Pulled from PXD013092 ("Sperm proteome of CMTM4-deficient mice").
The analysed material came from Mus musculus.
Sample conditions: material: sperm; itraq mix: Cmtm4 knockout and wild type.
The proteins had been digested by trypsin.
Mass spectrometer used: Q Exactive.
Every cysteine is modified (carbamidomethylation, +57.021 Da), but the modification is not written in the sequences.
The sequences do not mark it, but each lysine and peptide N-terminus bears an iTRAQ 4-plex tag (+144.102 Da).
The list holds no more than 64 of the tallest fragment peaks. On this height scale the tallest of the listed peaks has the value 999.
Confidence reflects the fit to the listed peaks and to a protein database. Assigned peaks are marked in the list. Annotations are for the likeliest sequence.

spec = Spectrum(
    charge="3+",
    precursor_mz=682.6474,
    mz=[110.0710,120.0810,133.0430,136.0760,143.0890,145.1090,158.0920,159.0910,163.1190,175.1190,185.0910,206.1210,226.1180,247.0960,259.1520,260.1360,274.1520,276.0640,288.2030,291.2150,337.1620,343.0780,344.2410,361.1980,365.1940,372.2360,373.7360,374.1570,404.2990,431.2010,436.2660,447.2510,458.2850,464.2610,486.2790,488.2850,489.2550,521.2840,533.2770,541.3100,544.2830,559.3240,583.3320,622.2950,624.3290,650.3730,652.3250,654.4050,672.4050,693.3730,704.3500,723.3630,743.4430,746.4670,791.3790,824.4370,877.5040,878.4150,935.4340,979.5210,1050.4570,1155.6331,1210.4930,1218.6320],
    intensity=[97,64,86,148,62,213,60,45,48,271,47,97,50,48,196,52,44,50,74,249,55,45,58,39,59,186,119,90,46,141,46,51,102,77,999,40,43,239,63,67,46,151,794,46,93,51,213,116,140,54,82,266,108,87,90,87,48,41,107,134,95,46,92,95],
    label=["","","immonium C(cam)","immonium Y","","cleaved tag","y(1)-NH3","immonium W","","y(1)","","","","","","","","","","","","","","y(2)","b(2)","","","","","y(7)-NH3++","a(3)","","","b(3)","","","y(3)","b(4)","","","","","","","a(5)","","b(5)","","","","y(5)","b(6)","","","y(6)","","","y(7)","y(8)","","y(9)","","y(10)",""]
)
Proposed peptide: GYVGMAICDGSSSQQWR
Conf.: 0.99
Mods: only the fixed ones; Monoisotopic mass: 2044.9217 Da; Explained intensity: 33%; Bonds covered: 14 of 16; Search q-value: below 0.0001; Organism: Mus musculus; Neutral mass: 2044.920 Da; Stretches of unproven order: G1-Y2, S13-Q14